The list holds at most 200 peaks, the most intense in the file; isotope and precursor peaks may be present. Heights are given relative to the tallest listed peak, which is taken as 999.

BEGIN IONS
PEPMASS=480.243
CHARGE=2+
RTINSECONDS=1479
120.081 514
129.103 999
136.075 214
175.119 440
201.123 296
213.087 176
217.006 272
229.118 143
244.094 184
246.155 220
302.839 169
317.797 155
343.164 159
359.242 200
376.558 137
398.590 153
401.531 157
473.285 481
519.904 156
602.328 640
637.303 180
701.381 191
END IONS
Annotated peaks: 175.119: y1+, 246.155: y2+, 359.242: y3+, 473.285: y4+, 602.328: y5+, 701.381: y6+, 343.164: int. VEN
Proposed peptide: EEVENIAR 70% / EVEENIAR 25%
More than one peptide fits the precursor and some of the fragments.

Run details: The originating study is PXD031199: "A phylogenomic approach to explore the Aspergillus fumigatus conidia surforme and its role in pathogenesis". Sample details: material: conidial surface peptides (trypsin shaving); medium: potato dextrose agar. Digestion protease: trypsin. The instrument used was Q Exactive HF.